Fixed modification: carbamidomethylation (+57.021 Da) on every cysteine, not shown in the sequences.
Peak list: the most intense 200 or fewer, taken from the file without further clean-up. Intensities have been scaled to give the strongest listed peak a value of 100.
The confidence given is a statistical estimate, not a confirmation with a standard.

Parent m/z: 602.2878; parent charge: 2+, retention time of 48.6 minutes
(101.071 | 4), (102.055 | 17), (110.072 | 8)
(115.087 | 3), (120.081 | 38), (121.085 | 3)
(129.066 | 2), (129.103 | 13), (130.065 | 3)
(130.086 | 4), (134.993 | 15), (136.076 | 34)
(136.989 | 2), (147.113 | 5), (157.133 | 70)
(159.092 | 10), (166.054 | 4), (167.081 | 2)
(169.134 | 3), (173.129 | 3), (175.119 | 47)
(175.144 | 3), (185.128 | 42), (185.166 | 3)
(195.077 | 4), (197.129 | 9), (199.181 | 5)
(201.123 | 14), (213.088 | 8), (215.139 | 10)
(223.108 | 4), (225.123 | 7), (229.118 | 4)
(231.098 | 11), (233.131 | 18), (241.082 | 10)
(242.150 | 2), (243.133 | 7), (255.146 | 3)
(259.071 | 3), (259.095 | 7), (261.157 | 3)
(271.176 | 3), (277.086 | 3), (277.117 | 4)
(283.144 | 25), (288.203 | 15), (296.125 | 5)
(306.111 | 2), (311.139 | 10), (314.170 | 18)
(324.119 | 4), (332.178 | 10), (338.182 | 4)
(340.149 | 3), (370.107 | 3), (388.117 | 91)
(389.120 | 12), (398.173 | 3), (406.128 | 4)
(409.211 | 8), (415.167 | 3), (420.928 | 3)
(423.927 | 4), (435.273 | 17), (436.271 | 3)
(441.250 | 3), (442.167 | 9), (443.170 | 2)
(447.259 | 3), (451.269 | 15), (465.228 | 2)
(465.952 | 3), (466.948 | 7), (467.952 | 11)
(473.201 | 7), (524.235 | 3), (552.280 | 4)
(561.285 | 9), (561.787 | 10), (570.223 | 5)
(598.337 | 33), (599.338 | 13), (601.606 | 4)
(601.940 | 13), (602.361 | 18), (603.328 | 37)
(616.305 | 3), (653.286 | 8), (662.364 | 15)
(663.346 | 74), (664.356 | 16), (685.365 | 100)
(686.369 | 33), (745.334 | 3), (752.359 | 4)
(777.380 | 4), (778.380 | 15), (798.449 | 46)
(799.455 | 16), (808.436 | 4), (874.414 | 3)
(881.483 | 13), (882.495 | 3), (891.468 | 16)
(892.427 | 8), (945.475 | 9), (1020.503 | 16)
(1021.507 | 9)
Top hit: EEM(ox)ISYFLR
Conf.: almost certain
Next best: none in contention
Elemental formula: C54H82N12O17S
Calculated monoisotopic mass: 1202.5642 Da
Intensity explained: 47%
Backbone bonds with an ion: 7 of 8
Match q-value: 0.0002
From protein: RAS guanyl-releasing protein 2 (Rasgrp2, Q9QUG9)
Residues: 478-486
Residues whose order the peaks leave open: none
Peak identities:
102.055: a1
120.081: imm(F)
121.085: imm(F) iso1
136.076: imm(Y)
173.129: int. IS-CO
175.119: y1
201.123: int. IS
231.098: a2
241.082: b2-H2O
259.095: b2
271.176: y2-NH3
277.086: int. EM(ox)
283.144: int. YF-CO
288.203: y2
311.139: int. YF
388.117: b3-H2O
389.120: b3-H2O iso1
398.173: int. SYF
406.128: b3
435.273: y3
598.337: y4
599.338: y4 iso1
685.365: y5
686.369: y5 iso1
798.449: y6
799.455: y6 iso1
881.483: y7-CH4SO
945.475: y7

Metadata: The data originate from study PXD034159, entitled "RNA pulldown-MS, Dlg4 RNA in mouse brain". The material is from Mus musculus. Sample details: material: brain lysate; extract: RNA pulldown eluate (biotin elution). The enzyme used for digestion was trypsin. Source instrument: Q Exactive HF.